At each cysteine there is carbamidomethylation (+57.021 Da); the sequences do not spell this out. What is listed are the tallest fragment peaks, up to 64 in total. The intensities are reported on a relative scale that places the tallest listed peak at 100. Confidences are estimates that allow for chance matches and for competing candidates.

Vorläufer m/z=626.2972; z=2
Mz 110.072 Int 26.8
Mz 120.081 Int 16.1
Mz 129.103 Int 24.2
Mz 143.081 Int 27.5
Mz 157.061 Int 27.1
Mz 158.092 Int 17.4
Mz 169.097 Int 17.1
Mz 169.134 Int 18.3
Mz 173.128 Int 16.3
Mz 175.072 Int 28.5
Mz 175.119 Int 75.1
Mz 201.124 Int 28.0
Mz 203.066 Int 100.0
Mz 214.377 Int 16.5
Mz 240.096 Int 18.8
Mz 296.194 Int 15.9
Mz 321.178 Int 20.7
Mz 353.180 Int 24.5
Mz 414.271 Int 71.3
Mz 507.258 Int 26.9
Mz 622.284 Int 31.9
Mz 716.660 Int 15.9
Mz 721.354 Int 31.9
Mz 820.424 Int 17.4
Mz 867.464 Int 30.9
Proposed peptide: SDAGTVVDWSSK
Probability correct: 99%
Mass error: +1.6 ppm
Matched intensity: 38%
Cleavages seen: 6 of 11
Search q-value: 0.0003
Measured neutral mass: 1250.580 Da
Order taken from the database: S1-D2, A3-T5, S10-K12
Labelled peaks: 129.103 (y1-H2O), 175.072 (a2), 203.066 (b2), 321.178 (y3), 507.258 (y4), 622.284 (y5), 721.354 (y6), 820.424 (y7)

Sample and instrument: The biological source of the sample is Microbacterium sp. Recorded for this sample: strain: HG3. The protease here was trypsin. Spectra were acquired on Q Exactive HF.